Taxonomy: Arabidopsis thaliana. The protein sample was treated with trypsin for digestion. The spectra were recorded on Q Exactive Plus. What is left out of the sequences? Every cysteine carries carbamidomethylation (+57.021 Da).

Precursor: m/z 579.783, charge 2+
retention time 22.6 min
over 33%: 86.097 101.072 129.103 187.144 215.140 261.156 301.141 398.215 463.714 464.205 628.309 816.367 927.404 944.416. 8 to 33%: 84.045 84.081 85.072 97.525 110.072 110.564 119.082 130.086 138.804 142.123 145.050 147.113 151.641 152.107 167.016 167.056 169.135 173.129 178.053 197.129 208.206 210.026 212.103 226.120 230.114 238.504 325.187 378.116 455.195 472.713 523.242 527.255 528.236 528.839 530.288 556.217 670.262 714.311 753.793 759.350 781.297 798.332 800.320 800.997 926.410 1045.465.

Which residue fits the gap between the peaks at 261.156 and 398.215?
The gap is 137.059, which matches histidine (H), residue mass 137.059.

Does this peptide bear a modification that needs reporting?
No modifications to list.

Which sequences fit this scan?
LTQGMTEHNK
Est. probability: 99%

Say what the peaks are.
immonium E-H2O at 84.045, immonium K-NH3 at 84.081, immonium L/I at 86.097, immonium Q at 101.072, immonium H at 110.072, y1-H2O at 129.103, y1-NH3 at 130.086, y1 at 147.113, a2 at 187.144, b2-H2O at 197.129, internal TQ-H2O at 212.103, b2 at 215.140, internal TQ at 230.114, y2 at 261.156, b3-H2O at 325.187, y3 at 398.215, y8-H2O 2+ at 463.714, y8-NH3 2+ at 464.205, y8 2+ at 472.713, y9 2+ at 523.242, y4 at 527.255, y5 at 628.309, y6 at 759.350, y7 at 816.367, y8-H2O at 926.410, y8-NH3 at 927.404, y8 at 944.416, y9 at 1045.465

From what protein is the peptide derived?
(thale cress) hypothetical protein (AT9943_LOCUS8433, A0A7G2EF98), residues 407 to 416; number of other genes with the same peptide: 4.

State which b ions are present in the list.
b2.

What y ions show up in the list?
y1, y2, y3, y4, y5, y6, y7, y8 and y9.

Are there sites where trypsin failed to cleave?
None present.